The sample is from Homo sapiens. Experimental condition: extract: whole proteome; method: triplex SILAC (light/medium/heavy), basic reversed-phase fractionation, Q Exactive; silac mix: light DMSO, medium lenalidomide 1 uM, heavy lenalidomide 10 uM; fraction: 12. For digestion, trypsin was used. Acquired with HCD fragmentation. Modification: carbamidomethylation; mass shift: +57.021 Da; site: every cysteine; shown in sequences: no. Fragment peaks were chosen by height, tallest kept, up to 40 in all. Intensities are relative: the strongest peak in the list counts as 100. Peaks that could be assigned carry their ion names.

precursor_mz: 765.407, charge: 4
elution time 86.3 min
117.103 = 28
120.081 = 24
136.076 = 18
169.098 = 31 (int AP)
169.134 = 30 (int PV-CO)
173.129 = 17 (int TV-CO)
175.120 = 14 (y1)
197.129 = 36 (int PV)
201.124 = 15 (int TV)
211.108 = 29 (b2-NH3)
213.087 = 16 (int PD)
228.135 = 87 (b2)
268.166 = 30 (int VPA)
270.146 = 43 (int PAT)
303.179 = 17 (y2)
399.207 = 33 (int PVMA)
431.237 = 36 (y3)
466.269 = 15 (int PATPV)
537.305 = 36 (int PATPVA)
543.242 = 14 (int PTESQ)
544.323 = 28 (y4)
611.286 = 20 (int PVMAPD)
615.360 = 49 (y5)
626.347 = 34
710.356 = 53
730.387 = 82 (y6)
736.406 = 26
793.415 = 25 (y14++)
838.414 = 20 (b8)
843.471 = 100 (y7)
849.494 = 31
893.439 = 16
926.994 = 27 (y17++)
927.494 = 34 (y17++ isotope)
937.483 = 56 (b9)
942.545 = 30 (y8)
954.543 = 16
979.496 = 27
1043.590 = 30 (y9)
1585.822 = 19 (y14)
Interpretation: VQPVMAPDVPATPVAPTESQTVLDALQQR, near certain, 99%
Mods: none; Chemical formula: C133H220N36O44S; Calculated monoisotopic mass: 3057.5805 Da; Share of listed intensity explained: 79%; Source protein: Coiled-coil and C2 domain-containing protein 1B (CC2D1B, Q5T0F9); Position in protein: 363-391; Organism: Homo sapiens; Order not shown by the fragments: V1-Q2, P3-D8, P10-T12, P13-A15, P16-Q20